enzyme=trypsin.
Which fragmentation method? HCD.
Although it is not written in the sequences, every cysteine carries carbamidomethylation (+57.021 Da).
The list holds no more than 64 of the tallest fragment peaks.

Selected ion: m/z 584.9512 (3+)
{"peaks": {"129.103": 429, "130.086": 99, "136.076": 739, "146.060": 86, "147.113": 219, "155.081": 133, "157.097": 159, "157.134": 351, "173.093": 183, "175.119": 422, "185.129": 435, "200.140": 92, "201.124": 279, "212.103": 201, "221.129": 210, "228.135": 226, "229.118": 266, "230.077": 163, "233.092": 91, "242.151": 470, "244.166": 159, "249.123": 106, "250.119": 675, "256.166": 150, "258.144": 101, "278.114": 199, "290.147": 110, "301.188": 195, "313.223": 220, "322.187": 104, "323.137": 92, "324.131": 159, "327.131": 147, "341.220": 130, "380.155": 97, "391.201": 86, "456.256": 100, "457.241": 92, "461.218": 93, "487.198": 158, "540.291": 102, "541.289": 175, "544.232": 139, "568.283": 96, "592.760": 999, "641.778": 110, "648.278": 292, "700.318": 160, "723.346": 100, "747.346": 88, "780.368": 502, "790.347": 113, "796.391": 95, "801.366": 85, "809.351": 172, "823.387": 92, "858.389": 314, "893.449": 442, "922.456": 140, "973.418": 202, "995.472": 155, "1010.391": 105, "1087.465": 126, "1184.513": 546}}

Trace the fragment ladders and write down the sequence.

Charge 3+ and m/z 584.9512 put the neutral mass of the precursor at 1751.832 Da.

Take water plus a proton (19.018) as the start and read the y series from the C-terminus:
y1 175.119: +156.101 = R
y2 290.147: +115.028 = D
y4 540.291: +250.144 = a gap consistent with H + L/I
y5 700.318: +160.027 = C(+57.02)
y6 801.366: +101.048 = T
y7 858.389: +57.023 = G
y8 973.418: +115.029 = D
y9 1087.465: +114.047 = N
y10 1184.513: +97.048 = P
MH+ exceeds the last y ion by 568.33, corresponding to an unread stretch

b series from the N-terminal end, starting value H+ (1.007):
b2 185.129: +184.122 = a gap consistent with A + L/I
b3 242.151: +57.022 = G
b4 341.220: +99.069 = V

From b 341.220, y 1184.513 and the neutral mass: 228.11 = a gap consistent with D + L/I, or E + V

These singly charged ions give only part of the sequence: [gap 184.122]GV[gap 228.11]PNDGTC[gap 250.144]DR.

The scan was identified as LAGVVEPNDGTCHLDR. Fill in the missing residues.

184.122: LA, 184.121 by calculation
228.11: VE, 228.111 by calculation
250.144: HL, 250.143 by calculation
Total: 1751.826 Da calculated, 1751.832 Da from the precursor.

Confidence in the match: confident, 99%
Assigned peaks:
m/z 175.119: y1
m/z 290.147: y2
m/z 540.291: y4
m/z 700.318: y5
m/z 801.366: y6
m/z 858.389: y7
m/z 973.418: y8
m/z 1087.465: y9
m/z 544.232: y9++
m/z 1184.513: y10
m/z 592.760: y10++
m/z 185.129: b2
m/z 242.151: b3
m/z 341.220: b4
m/z 648.278: y11-H2O++
m/z 747.346: y13-H2O++
m/z 723.346: b14-H2O++
m/z 157.134: a2
m/z 313.223: a4
m/z 228.135: int(AGV)
m/z 256.166: int(GVV)
m/z 327.131: int(PND)